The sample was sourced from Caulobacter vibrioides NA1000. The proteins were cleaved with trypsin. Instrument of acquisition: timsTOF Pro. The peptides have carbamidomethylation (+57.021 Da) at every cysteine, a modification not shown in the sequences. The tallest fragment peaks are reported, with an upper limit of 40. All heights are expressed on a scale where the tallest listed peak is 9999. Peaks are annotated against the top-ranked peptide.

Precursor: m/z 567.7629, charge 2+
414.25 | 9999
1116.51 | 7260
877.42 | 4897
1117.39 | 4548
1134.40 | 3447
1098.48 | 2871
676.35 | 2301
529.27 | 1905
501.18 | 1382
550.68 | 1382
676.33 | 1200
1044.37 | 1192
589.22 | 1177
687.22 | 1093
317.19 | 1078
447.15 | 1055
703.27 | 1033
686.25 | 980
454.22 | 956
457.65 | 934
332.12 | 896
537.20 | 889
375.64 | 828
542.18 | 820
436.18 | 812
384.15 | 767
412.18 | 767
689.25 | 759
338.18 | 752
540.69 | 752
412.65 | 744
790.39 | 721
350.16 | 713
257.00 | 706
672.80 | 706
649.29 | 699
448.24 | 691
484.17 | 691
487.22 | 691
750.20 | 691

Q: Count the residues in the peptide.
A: The peptide is 10 residues long.

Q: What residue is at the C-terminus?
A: Arginine, R.

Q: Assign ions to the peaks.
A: y3+ (317.19), y4+ (414.25), y5+ (529.27), b5-NH3+ (589.22), y6+ (676.35), b6-H2O+ (703.27), y7+ (790.39), y8+ (877.42)

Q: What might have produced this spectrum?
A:
1. QESNFDPAAR: near certain

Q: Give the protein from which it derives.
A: Soluble lytic murein transglycosylase SdpA (sdpA, A0A0H3C7P1), residues 538 to 547.

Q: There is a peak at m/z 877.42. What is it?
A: m/z 877.42, ion y8+, the last 8 residues (SNFDPAAR), charge 1+.